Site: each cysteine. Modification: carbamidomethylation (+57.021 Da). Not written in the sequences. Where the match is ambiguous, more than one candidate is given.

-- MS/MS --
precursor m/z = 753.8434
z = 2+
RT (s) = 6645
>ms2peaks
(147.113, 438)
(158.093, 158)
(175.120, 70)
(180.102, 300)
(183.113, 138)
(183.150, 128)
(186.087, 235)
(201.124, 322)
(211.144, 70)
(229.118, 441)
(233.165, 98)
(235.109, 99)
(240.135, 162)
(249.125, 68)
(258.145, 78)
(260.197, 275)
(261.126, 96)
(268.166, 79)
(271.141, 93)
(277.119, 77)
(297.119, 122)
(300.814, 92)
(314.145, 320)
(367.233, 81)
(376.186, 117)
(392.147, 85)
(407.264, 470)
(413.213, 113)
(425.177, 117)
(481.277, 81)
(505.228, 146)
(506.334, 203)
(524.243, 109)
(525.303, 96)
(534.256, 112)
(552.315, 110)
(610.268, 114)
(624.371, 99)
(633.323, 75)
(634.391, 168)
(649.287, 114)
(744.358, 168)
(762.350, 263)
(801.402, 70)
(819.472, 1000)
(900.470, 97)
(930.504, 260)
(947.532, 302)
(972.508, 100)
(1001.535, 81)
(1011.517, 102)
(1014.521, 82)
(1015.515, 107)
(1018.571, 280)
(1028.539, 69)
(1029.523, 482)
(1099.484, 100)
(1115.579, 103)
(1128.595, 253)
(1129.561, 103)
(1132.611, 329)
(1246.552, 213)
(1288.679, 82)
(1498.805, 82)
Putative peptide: LM[Oxidation]FNDFLSSSSDK (90%)
PTMs: oxidation on M2 | Chemical formula: C65H99N15O24S | Precursor mass error: +1.0 ppm | Matched intensity: 11% | Cleavages seen: 4 of 12 | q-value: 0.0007 | Protein match: Hydroxymethylglutaryl-CoA synthase, mitochondrial (Hmgcs2, P22791) | Organism: Rattus norvegicus
Identified fragments: y(1) = 147.11; y(6) = 610.27; y(10) = 1099.48; y(11) = 1246.55; b(2) = 261.13; y(5)-H2O = 505.23; y(6)-NH3^2+ = 297.12
Probably co-isolated: IDFEKEPLGVNAQGQQVFLK [z=3] - b(2) = 229.12; y(2) = 260.20; b(3) = 376.19; y(3) = 407.26; y(4) = 506.33; b(5) = 633.32; y(5) = 634.39; y(7) = 819.47; y(8) = 947.53; b(8) = 972.51; y(9) = 1018.57; b(9) = 1029.52; b(10) = 1128.60; y(10) = 1132.61

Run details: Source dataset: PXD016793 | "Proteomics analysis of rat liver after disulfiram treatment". This one is from Rattus norvegicus. Liver homogenized in sodium deoxycholate buffer, reduced/alkylated (TCEP, chloroacetamide), trypsin digested, SDB-RPS StageTip cleanup; nanoLC C18 120 min gradient, Q Exactive HF-X DDA top20 HCD positive mode; MaxQuant LFQ. Sample conditions: strain: Sprague-Dawley; material: liver; treatment: none (standard diet alone); dose: 0 mg/kg body weight; medium: standard diet; time: 12 weeks. The sample was digested using trypsin. Frag. method: HCD.